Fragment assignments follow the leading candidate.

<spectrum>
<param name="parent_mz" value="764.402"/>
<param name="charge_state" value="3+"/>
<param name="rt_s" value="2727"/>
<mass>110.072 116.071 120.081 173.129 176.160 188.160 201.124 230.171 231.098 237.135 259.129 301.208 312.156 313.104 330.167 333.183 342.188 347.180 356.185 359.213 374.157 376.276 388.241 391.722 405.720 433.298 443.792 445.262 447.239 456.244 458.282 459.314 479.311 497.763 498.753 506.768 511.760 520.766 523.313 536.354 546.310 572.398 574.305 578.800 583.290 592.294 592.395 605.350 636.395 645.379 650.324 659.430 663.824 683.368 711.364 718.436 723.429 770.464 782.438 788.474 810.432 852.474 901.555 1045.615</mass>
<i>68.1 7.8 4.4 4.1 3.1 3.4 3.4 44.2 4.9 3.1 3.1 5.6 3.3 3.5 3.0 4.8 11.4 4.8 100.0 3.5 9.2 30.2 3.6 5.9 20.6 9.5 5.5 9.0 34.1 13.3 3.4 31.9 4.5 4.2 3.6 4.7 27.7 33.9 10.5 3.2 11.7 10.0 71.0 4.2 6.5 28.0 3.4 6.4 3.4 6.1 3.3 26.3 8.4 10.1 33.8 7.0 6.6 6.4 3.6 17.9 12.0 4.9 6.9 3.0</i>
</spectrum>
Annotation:
376.276,y1 +K(tmt)
523.313,y2 +M(ox)
636.395,y3 +L
723.429,y4 +S
852.474,y5 +E
301.208,b1 +(tmt)-A
388.241,b2 +S
445.262,b3 +G
574.305,b4 +E
711.364,b5 +H
356.185,b5++
810.432,b6 +V
405.720,b6++
456.244,b7++ +T
520.766,b8++ +E
592.294,b9++ +E(me)
663.824,b10++ +E(me)
459.314,y2-CH4SO
572.398,y3-CH4SO
659.430,y4-CH4SO
788.474,y5-CH4SO
901.555,y6-CH4SO
347.180,b5-H2O++
447.239,b7-H2O++
511.760,b8-H2O++
583.290,b9-H2O++
546.310,a4
683.368,a5
782.438,a6
173.129,VT-CO internal
201.124,VT internal
231.098,TE internal
237.135,HV internal
312.156,VTE-H2O internal
330.167,VTE internal
374.157,TEE(me) internal
110.072,imm. H
230.171,tag ion
Ranking:
* (tmt)-ASGEHVTEE(me)E(me)IESLM(ox)K(tmt)	80%
* (tmt)-ASGEHVTE(me)EE(me)IESLM(ox)K(tmt)	5%
The peaks do not settle the modification site.
Protein's organism: Mus musculus | Measured neutral mass: 2290.184 Da

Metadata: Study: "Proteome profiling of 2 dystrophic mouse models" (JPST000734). organism=Mus musculus. The sample: strain: C57BL/6 background; material: tibialis anterior muscle; health: mixed: healthy and Duchenne muscular dystrophy models; time: 80 weeks of age; multiplexed genotypes: wild type, mdx, mdx52 (3 mice each); fraction: IEF fraction 66. The peptides result from digestion with trypsin. Spectra were recorded on Q Exactive using HCD fragmentation.